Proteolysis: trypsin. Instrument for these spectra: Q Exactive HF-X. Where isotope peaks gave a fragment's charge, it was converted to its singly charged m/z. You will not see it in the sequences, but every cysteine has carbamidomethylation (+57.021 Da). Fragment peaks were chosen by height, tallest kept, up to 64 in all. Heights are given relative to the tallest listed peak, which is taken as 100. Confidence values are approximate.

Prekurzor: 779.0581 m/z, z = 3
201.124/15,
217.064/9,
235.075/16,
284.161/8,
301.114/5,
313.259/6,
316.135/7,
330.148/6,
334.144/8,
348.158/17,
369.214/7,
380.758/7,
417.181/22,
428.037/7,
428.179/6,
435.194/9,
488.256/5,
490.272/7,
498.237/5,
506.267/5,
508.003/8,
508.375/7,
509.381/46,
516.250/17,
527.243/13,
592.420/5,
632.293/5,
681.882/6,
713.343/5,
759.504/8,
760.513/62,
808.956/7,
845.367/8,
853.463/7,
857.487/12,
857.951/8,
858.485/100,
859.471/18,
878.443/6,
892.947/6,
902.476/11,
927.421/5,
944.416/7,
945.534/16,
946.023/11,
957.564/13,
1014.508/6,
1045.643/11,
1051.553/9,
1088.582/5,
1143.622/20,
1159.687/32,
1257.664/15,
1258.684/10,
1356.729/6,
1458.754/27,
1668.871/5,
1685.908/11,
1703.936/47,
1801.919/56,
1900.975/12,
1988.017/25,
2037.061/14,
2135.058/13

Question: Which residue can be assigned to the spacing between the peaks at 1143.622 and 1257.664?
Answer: Between the peaks lies a gap of 114.042, matching asparagine (N), for which the residue mass is 114.043.

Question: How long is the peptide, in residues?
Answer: A total of 22 residues.

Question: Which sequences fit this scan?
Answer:
1. SLM[Oxidation]SVSGAETVNGEVPAT[Phospho]PVK[Label:2H(4)]R[Label:13C(6)] | 99%

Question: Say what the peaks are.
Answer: 201.124: b2, 217.064: internal M[Oxidation]S-H2O, 235.075: internal M[Oxidation]S, 284.161: b3-CH4SO, 301.114: internal NGE, 313.259: y2, 316.135: internal M[Oxidation]SV-H2O, 330.148: b3-H2O, 334.144: internal M[Oxidation]SV, 348.158: b3, 380.758: y7-H3PO4(2+), 417.181: b4-H2O, 435.194: b4, 509.381: y4, 516.250: b5-H2O, 592.420: y5-H3PO4, 760.513: y7-H3PO4, 808.956: y16-H3PO4(2+), 857.951: y16(2+), 858.485: y7, 892.947: y17-NH3(2+), 945.534: y19-H3PO4(2+), 957.564: y8, 1014.508: b11-CH4SO, 1045.643: y10-H3PO4, 1143.622: y10, 1159.687: y11-H3PO4, 1257.664: y11, 1356.729: y12, 1703.936: y17-H3PO4, 1801.919: y17, 1900.975: y18, 1988.017: y19, 2037.061: y20-H3PO4, 2135.058: y20